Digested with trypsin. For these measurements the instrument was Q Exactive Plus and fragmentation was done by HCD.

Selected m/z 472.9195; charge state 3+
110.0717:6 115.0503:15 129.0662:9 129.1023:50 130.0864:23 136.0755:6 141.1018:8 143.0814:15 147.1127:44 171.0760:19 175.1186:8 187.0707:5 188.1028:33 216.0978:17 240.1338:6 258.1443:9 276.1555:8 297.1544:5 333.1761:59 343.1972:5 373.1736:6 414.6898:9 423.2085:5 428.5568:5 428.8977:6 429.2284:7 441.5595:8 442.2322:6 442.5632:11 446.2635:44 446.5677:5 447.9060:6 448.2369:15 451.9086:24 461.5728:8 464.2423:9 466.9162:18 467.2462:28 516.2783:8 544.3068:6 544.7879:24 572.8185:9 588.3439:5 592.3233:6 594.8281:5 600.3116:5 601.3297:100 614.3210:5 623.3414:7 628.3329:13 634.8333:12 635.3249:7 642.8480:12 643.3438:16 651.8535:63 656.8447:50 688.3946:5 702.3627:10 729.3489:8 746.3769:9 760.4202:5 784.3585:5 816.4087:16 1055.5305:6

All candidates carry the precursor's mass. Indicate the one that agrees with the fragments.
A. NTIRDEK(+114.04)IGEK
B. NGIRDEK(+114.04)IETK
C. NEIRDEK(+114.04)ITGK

Candidate A. Matched b and y ions per candidate: 11 for A, 4 for B and 2 for C.

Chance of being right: 99%
Labelled peaks: 129.1023: y1-H2O, 130.0864: y1-NH3, 147.1127: y1, 187.0707: GE internal, 188.1028: a2, 216.0978: b2, 258.1443: y2-H2O, 276.1555: y2, 333.1761: y3, 446.2635: y4, 466.9162: precursor-H2O^3, 467.2462: precursor-NH3^3, 544.7879: y8^2, 592.3233: y9-H2O^2, 600.3116: b5, 601.3297: y9^2, 642.8480: y10-H2O^2, 643.3438: y10-NH3^2, 651.8535: y10^2, 688.3946: y5, 729.3489: b6